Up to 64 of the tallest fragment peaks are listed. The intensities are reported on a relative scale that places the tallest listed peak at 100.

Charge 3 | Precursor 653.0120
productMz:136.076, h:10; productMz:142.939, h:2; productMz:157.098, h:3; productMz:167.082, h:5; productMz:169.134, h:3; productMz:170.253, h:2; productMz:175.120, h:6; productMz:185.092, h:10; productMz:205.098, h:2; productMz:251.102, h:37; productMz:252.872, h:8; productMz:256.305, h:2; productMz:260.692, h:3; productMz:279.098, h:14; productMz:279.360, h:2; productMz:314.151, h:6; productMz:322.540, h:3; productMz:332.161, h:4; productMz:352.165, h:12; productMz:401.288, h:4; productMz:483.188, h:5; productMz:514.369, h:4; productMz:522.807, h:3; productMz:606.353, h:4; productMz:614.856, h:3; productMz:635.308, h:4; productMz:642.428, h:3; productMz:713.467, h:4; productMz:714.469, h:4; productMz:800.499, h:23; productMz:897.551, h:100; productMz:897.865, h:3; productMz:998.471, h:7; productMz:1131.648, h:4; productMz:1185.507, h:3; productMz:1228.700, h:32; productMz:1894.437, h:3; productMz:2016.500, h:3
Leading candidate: DYFGFVPSFPSAQLLIR (near certain)
Elemental formula: C95H137N21O24
Monoisotopic mass: 1956.0145 Da
Matched intensity: 84%
Backbone bonds with an ion: 12 of 16
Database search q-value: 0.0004
Observed mass: 1956.014 Da
Order taken from the database: D1-Y2, F3-G4, F5-V6
Peak annotations:
productMz:136.076, h:10, ion:immonium Y; productMz:142.939, h:2, ion:n/a; productMz:157.098, h:3, ion:PS-CO internal; productMz:167.082, h:5, ion:PS-H2O internal; productMz:169.134, h:3, ion:n/a; productMz:170.253, h:2, ion:n/a; productMz:175.120, h:6, ion:y1; productMz:185.092, h:10, ion:PS internal; productMz:205.098, h:2, ion:FG internal; productMz:251.102, h:37, ion:a2; productMz:252.872, h:8, ion:n/a; productMz:256.305, h:2, ion:n/a; productMz:260.692, h:3, ion:n/a; productMz:279.098, h:14, ion:b2; productMz:279.360, h:2, ion:n/a; productMz:314.151, h:6, ion:PSF-H2O internal; productMz:322.540, h:3, ion:n/a; productMz:332.161, h:4, ion:PSF internal; productMz:352.165, h:12, ion:FGF internal; productMz:401.288, h:4, ion:y3; productMz:483.188, h:5, ion:b4; productMz:514.369, h:4, ion:y4; productMz:522.807, h:3, ion:y9++; productMz:606.353, h:4, ion:n/a; productMz:614.856, h:3, ion:y11++; productMz:635.308, h:4, ion:n/a; productMz:642.428, h:3, ion:y5; productMz:713.467, h:4, ion:y6; productMz:714.469, h:4, ion:n/a; productMz:800.499, h:23, ion:y7; productMz:897.551, h:100, ion:y8; productMz:897.865, h:3, ion:n/a; productMz:998.471, h:7, ion:n/a; productMz:1131.648, h:4, ion:y10; productMz:1185.507, h:3, ion:n/a; productMz:1228.700, h:32, ion:y11; productMz:1894.437, h:3, ion:n/a; productMz:2016.500, h:3, ion:n/a

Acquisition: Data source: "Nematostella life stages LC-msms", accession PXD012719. Material from Nematostella vectensis was analysed. The proteins had been digested by trypsin. These spectra were measured on Q Exactive. Charge deconvolution was applied to those fragments whose charge was readable.